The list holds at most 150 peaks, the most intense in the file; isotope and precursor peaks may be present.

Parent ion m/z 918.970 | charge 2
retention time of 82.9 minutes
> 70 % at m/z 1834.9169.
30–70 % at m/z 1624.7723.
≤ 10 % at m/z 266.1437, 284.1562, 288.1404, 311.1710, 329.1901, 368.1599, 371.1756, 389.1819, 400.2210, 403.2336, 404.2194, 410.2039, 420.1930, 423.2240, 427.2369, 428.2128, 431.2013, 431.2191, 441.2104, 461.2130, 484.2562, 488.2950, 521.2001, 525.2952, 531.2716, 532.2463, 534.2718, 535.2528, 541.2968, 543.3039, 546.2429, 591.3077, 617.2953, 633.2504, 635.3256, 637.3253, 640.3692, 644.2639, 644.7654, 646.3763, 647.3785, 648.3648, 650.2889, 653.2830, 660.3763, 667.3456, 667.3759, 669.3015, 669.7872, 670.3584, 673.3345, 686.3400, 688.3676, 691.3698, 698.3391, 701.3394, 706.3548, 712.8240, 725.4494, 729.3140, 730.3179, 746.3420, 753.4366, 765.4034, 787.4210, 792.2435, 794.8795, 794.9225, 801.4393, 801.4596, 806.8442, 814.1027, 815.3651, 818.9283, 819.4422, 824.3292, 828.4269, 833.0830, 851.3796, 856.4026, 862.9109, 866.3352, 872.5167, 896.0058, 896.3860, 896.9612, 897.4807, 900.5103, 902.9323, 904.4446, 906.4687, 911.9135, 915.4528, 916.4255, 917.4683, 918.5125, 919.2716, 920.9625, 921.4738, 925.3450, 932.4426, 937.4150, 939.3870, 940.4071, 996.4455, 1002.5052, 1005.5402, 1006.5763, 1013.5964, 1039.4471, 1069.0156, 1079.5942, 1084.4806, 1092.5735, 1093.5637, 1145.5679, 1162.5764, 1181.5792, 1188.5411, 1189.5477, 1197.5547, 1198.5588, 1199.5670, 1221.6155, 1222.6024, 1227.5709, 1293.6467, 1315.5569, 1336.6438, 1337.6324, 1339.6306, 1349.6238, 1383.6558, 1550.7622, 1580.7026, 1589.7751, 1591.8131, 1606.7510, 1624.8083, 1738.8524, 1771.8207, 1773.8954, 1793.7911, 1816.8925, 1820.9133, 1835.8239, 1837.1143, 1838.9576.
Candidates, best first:
#1 VLPGSSVLFLC(pam)DMQEK (prob. 0.99)
Modifications: propionamide on C11; Molecular formula: C81H133N19O25S2; Monoisotopic mass: 1835.9161 Da; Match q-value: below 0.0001; Organism: Homo sapiens
Assigned peaks: 404.2194 is y3, 428.2128 is int PGSSV, 535.2528 is y4, 541.2968 is b6, 633.2504 is y5-NH3, 640.3692 is b7, 650.2889 is y5, 753.4366 is b8, 824.3292 is y6, 900.5103 is b9, 937.4150 is y7, 1013.5964 is b10, 1084.4806 is y8, 1197.5547 is y9, 1198.5588 is y9 M+1, 1383.6558 is y11, 1606.7510 is y14-H2O, 1624.7723 is y14
Another precursor seems to contribute: LC(pam)TLDESVSLATMIDR (2+, m/z 919.44): 288.1404 is b2, 534.2718 is y4, 617.2953 is b5, 706.3548 is y6, 746.3420 is b6, 819.4422 is y7, 906.4687 is y8, 932.4426 is b8, 1005.5402 is y9, 1092.5735 is y10, 1221.6155 is y11, 1336.6438 is y12

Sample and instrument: Sample: Homo sapiens. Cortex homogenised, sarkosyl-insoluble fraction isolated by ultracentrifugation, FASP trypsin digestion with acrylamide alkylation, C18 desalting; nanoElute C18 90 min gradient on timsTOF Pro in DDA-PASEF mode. The peptides result from digestion with trypsin. The mass spectrometer was timsTOF Pro.